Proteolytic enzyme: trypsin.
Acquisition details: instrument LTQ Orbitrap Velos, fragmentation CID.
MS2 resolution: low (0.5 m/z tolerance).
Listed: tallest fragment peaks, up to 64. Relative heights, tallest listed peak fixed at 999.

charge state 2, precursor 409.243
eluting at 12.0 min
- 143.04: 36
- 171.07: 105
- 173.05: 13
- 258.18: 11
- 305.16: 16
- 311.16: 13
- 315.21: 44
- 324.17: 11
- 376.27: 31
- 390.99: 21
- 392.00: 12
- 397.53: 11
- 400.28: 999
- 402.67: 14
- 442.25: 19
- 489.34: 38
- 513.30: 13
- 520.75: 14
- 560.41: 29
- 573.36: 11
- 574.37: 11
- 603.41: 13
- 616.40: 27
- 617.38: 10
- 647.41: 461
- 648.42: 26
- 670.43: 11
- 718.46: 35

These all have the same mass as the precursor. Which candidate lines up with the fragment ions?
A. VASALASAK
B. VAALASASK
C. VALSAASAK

The answer is A.

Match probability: 99%
Marked peaks: 143.04 a2, 171.07 b2, 315.21 y7-H2O 2+, 376.27 y4, 400.28 prec-H2O 2+, 442.25 b5, 489.34 y5, 513.30 b6, 560.41 y6, 647.41 y7, 648.42 y7 M+1, 718.46 y8